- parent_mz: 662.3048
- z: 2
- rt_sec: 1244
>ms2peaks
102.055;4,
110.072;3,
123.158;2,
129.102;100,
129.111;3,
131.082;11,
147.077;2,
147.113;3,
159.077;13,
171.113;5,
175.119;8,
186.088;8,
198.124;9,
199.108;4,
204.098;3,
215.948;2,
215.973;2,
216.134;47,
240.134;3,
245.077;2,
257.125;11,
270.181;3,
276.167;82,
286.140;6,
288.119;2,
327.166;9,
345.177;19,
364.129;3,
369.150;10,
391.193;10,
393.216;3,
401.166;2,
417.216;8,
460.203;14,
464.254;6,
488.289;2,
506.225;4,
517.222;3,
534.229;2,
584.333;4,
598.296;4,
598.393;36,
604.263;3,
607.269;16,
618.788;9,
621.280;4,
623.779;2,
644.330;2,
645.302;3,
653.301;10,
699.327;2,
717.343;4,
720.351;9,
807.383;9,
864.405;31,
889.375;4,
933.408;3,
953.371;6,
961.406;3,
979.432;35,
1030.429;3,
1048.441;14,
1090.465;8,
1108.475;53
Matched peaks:
m/z 276.167: y2
m/z 1108.475: y10
m/z 216.134: b2
m/z 979.432: y9
m/z 864.405: y8
m/z 345.177: b3
m/z 607.269: y5
m/z 460.203: b4
m/z 1048.441: b10
m/z 653.301: prec-H2O²⁺
m/z 391.193: y3
m/z 720.351: y6
m/z 327.166: b3-H2O
m/z 198.124: b2-H2O
m/z 618.788: y11²⁺
m/z 807.383: y7
m/z 175.119: y1
m/z 1090.465: y10-H2O
m/z 506.225: y4
m/z 199.108: b2-NH3
m/z 717.343: b7
m/z 102.055: E immonium
m/z 517.222: b5
m/z 604.263: b6
m/z 1030.429: b10-H2O
m/z 933.408: b9
m/z 699.327: b7-H2O
m/z 245.077: int. ED
Likeliest peptide: SKEDGSITDDTR
Probability: 0.99
PTMs: none
Elemental formula: C51H86N16O25
Precursor error: +0.0 ppm
Matched intensity: 60%
Cleavages seen: 11 of 11
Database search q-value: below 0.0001
Protein's organism: Ectocarpus siliculosus
Residues the ladder does not order: none

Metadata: Biological source: Ectocarpus siliculosus. Conditions of this sample: strain: Ec32; material: histones from isolated nuclei; extract: acid-extracted histones, SDS-PAGE gel band, protease digest. Proteolysis: trypsin. MS instrument: Q Exactive HF-X | fragmentation: HCD.